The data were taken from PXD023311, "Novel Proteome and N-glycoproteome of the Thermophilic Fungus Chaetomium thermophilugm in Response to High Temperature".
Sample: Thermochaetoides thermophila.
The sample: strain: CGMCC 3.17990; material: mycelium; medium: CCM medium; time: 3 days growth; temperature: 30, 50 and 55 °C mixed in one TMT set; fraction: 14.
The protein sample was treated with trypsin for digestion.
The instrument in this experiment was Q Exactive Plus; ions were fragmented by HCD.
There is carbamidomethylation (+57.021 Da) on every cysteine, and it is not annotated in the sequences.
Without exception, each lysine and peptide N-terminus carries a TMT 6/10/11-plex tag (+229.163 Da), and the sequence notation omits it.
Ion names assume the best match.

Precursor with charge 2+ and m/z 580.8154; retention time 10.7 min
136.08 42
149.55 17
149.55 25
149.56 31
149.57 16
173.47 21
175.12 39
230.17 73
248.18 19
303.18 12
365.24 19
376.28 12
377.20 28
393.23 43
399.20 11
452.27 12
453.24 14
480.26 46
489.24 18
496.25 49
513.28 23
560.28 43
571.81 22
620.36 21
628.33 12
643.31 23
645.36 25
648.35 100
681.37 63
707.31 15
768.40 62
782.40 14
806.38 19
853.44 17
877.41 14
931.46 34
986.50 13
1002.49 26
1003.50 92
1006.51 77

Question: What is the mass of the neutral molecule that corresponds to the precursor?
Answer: Applying (m/z − 1.00728) × 2 yields 1159.616 Da.

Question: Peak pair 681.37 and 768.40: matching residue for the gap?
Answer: Difference 87.03, in line with serine (S) (residue mass 87.03).

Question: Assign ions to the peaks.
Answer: 175.12 = y1 +R; 513.28 = y5; 681.37 = y7 +PA; 768.40 = y8 +S; 393.23 = b1 +Y; 480.26 = b2 +S; 648.35 = b4 +PA; 399.20 = y4-NH3; 496.25 = y5-NH3; 365.24 = a1; 452.27 = a2; 620.36 = a4; 571.81 = parent-H2O(2+); 136.08 = immonium Y; 230.17 = intact tag

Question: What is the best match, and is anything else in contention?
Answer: YSPAPPGSR
Estimated confidence: 99%

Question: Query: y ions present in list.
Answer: y1, y5, y7 and y8.